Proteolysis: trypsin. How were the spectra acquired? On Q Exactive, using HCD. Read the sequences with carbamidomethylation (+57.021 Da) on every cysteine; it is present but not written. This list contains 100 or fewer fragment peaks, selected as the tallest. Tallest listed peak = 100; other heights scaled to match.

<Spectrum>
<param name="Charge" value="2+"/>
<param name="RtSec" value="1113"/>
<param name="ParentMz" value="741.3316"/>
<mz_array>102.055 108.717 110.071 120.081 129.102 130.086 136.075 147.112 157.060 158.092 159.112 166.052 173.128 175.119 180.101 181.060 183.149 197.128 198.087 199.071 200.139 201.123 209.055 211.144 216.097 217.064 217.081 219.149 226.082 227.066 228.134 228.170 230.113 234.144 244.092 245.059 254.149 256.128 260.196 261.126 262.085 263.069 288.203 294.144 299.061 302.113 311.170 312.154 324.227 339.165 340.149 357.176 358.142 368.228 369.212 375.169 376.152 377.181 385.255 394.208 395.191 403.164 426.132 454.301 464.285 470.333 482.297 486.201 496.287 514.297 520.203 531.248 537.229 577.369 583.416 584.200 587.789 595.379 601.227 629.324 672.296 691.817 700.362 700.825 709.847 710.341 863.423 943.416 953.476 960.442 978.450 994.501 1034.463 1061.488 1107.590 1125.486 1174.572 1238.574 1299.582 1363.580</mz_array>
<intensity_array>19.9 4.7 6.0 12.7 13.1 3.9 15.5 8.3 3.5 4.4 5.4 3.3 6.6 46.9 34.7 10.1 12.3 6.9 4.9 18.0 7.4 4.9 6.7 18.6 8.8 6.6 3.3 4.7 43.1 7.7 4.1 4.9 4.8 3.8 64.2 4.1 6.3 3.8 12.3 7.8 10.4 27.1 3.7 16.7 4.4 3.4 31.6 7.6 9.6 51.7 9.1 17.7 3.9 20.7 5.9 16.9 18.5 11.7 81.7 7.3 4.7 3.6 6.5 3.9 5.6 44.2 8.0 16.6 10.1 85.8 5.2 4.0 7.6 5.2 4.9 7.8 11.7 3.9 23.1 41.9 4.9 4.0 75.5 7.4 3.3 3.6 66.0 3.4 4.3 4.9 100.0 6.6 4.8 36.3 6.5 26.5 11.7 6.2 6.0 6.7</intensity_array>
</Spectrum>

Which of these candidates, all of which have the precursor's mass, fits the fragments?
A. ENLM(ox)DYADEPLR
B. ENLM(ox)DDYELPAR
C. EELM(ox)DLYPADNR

A. Matched b and y ions: 12 for A, 7 for B and 1 for C.

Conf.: 99%
Identified fragments: 102.06 a1, 136.08 imm. Y, 158.09 y1-NH3, 175.12 y1, 183.15 internal PL-CO, 200.14 internal NL-CO, 211.14 internal PL, 216.10 a2, 226.08 b2-H2O, 227.07 b2-NH3, 228.13 internal NL, 244.09 b2, 261.13 internal LM(ox), 263.07 internal M(ox)D, 288.20 y2, 339.17 b3-H2O, 340.15 b3-NH3, 357.18 b3, 368.23 y3-NH3, 375.17 internal NLM(ox), 376.15 internal LM(ox)D, 385.26 y3, 426.13 internal M(ox)DY, 486.20 b4-H2O, 496.29 y4-H2O, 514.30 y4, 601.23 b5-H2O, 629.32 y5, 700.36 y6, 863.42 y7, 960.44 y8-H2O, 978.45 y8, 1061.49 y9-CH4SO, 1125.49 y9, 1174.57 y10-CH4SO, 1238.57 y10